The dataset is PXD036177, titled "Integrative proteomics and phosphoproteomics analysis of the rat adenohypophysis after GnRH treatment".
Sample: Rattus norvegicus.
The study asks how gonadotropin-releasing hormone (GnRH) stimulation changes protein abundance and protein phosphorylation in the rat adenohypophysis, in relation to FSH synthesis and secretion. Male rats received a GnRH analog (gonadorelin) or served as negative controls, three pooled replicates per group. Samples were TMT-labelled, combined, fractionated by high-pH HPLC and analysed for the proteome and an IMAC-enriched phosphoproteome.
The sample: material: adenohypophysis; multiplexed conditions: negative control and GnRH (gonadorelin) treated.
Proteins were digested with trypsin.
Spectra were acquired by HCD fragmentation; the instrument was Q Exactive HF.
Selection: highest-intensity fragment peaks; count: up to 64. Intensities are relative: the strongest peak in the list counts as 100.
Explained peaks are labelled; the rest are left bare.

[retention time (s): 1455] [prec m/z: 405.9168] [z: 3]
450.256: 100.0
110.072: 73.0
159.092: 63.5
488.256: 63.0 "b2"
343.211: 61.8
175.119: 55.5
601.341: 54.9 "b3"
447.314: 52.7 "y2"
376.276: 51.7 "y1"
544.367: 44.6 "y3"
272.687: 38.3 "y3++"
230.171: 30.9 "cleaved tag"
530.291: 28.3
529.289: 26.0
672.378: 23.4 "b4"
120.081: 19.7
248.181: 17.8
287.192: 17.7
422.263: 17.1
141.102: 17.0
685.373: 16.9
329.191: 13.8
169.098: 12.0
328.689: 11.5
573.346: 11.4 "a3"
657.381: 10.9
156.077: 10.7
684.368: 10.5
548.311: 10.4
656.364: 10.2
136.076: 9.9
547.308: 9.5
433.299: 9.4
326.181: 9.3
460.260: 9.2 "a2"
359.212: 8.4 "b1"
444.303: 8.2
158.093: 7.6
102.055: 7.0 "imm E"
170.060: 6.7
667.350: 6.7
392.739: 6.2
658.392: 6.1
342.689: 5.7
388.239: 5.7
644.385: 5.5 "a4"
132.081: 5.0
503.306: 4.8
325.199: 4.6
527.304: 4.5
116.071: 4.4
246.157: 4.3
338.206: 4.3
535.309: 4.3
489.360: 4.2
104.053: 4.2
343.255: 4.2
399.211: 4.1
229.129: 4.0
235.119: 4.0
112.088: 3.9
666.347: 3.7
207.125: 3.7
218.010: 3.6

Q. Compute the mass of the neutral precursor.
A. By the relation M = (m/z − 1.00728) × 3, M is 1214.729 Da.

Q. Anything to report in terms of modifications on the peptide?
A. Yes. To be listed: a TMT 6/10/11-plex tag on the N-terminus and a TMT 6/10/11-plex tag on K7.

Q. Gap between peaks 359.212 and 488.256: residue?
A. Difference 129.044, in line with glutamate (E) (residue mass 129.043).

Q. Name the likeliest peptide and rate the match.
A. [+229.1629]-EELAPAK[+229.1629] - secure, 98%
Another precursor seems to contribute: [+229.1629]-GYPHWPAR (3+), giving 175.119 [y1], 246.157 [y2], 343.211 [y3], 450.256 [b2], 529.289 [y4], 547.308 [b3], 666.347 [y5], 684.368 [b4]